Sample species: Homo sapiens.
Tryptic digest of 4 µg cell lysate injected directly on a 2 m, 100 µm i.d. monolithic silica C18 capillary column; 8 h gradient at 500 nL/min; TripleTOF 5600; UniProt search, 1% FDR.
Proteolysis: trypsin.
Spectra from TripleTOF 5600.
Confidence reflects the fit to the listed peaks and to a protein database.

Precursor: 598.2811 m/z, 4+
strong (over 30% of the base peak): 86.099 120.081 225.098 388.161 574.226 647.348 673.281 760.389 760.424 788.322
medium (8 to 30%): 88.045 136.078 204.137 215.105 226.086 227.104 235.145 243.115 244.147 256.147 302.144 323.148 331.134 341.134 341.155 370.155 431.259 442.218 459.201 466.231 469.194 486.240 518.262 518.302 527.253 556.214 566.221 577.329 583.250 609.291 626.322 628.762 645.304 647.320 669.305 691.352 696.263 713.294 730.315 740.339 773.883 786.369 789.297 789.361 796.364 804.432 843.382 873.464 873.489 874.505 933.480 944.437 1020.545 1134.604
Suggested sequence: SHYADVDPENQNFLLESNLGK
Conf.: 99%
Chemical formula: C104H156N28O37
Error: -9.7 ppm
Explained intensity: 53%
Backbone bonds with an ion: 13 of 20
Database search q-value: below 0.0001
Protein's organism: Homo sapiens
Stretches of unproven order: S1-H2, P8-Q11, N12-F13, N18-L19, G20-K21
Fragment assignments:
* 86.099 = immonium L/I
* 120.081 = immonium F
* 136.078 = immonium Y
* 204.137 = y(2)
* 225.098 = b(2)
* 227.104 = int PE
* 370.155 = b(3)-H2O
* 388.161 = b(3)
* 431.259 = y(4)
* 459.201 = b(4)
* 518.302 = y(5)
* 556.214 = b(5)-H2O
* 574.226 = b(5)
* 583.250 = int PENQN
* 628.762 = b(11)^2+
* 645.304 = a(6)
* 647.348 = y(6)
* 673.281 = b(6)
* 730.315 = int PENQNF
* 760.424 = y(7)
* 788.322 = b(7)
* 873.489 = y(8)
* 1134.604 = y(10)